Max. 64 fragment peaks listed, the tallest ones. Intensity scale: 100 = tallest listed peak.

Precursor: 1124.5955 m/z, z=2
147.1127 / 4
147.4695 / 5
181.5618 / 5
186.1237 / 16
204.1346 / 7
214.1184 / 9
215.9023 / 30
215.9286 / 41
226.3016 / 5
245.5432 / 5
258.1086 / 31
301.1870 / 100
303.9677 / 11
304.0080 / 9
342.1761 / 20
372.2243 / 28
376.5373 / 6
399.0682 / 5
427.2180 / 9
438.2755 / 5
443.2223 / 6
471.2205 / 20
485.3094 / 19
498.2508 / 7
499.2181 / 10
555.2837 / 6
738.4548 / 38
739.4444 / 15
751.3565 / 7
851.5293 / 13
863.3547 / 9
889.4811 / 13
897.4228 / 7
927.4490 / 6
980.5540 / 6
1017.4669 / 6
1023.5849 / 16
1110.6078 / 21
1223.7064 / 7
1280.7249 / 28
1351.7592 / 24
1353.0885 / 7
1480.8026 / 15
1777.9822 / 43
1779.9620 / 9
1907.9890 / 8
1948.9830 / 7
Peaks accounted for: 147.1127 y(1) +K, 204.1346 y(2) +G, 301.1870 y(3) +P, 372.2243 y(4) +A, 485.3094 y(5) +L, 738.4548 y(8) +PGV, 851.5293 y(9) +L, 1023.5849 y(11) +GD, 1110.6078 y(12) +S, 1223.7064 y(13) +L, 1280.7249 y(14) +G, 1351.7592 y(15) +A, 1480.8026 y(16) +E, 1777.9822 y(19) +PSL, 889.4811 y(19)²⁺, 214.1184 b(2) +NV, 342.1761 b(3) +Q, 471.2205 b(4) +E, 897.4228 b(8), 751.3565 b(7)-NH3, 186.1237 a(2), 443.2223 a(4), 258.1086 int. QE, 427.2180 int. EPSL
Candidate: NVQEPSLEAGLSGDLPGVLAPGK
Est. probability: 0.99
Runners-up: -
Modified residues: none
Theoretical neutral mass: 2247.1747 Da
Precursor mass error: +0.8 ppm
Bond coverage: 16 of 22
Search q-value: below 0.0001
Taxon: Bos taurus
Stretches of unproven order: N1-V2, P5-L7, G13-D14, P16-V18

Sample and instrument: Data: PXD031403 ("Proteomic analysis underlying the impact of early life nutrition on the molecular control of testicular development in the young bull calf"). Sample from Bos taurus. Sample details: material: testes parenchyma. Digestion of the proteins employed trypsin. Measured on Q Exactive (HCD).